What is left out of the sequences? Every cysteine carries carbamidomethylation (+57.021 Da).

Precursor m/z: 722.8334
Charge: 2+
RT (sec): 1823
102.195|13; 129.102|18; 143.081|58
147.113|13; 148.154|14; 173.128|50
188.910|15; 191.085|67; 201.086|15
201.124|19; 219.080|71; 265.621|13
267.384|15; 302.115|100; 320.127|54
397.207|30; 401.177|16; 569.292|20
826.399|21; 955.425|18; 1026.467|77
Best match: SMTVAEEQTASYK
Assignment confidence: very strong, 99%
Monoisotopic mass: 1443.6552 Da | Error: -2.0 ppm | Matched intensity: 82% | Bond coverage: 8 of 12 | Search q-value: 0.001 | From protein: Microtubule-associated protein (MAP4, A0ABI8AQW4) | Neutral mass: 1443.652 Da | Residues whose order the peaks leave open: S1-M2, E7-Q8, T9-A10, S11-Y12
Assigned peaks:
- y1-H2O, 129.102
- y1, 147.113
- internal TV-CO, 173.128
- a2, 191.085
- internal AE, 201.086
- internal TV, 201.124
- b2, 219.080
- b3-H2O, 302.115
- b3, 320.127
- y3, 397.207
- b4-H2O, 401.177
- y5, 569.292
- y7, 826.399
- y8, 955.425
- y9, 1026.467

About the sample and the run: Species sampled: Felis catus. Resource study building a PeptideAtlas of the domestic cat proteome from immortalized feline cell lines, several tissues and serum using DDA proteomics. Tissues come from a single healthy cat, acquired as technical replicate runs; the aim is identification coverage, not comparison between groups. Tissue homogenized in 8 M urea, reduced (TCEP), alkylated (iodoacetamide), trypsin digested, C18 cleaned; nanoLC DDA on Q Exactive HF, mostly 4 h gradients, three replicate runs per tissue. Recorded for this sample: material: brain tissue; health: healthy. Digested with trypsin. Instrument: Q Exactive HF; fragmentation: HCD.